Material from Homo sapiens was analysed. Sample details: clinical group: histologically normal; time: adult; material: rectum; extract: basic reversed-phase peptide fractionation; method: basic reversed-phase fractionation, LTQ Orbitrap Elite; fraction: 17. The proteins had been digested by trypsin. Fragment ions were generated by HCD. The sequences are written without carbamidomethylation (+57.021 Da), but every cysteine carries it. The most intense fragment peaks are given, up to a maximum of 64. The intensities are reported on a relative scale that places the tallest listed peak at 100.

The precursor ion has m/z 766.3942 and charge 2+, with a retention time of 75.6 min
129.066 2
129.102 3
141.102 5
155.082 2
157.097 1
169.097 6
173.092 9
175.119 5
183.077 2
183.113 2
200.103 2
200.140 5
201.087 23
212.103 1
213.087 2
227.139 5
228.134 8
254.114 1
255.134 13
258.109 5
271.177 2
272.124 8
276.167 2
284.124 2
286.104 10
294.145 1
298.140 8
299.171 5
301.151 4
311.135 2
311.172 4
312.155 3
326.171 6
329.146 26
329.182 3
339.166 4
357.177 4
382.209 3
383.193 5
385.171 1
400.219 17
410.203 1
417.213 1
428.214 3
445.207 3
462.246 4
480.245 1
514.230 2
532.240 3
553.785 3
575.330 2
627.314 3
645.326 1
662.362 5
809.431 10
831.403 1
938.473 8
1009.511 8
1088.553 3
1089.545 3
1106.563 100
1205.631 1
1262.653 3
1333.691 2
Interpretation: (+42.01)-GVAGVPAEFSIWTR, 90%
Theoretical neutral mass: 1530.7831 Da
Precursor error: -6.0 ppm
Share of listed intensity explained: 59%
Bond coverage: 12 of 13
From protein: Filamin-C (FLNC, Q14315)
Location: 2327-2340
Protein's organism: Homo sapiens
Explained peaks:
- AG internal, 129.066
- GV-CO internal, 129.102
- PA-CO internal, 141.102
- GV internal, 157.097
- PA internal, 169.097
- AE-CO internal, 173.092
- y1, 175.119
- AE-H2O internal, 183.077
- AE internal, 201.087
- VAG internal, 228.134
- y2, 276.167
- PAE internal, 298.140
- PAEF internal, 445.207
- y3, 462.246
- PAEFS internal, 532.240
- y9^2, 553.785
- y4, 575.330
- PAEFSI internal, 645.326
- y5, 662.362
- y6, 809.431
- y7, 938.473
- y8, 1009.511
- y9-H2O, 1088.553
- y9-NH3, 1089.545
- y9, 1106.563
- y10, 1205.631
- y11, 1262.653
- y12, 1333.691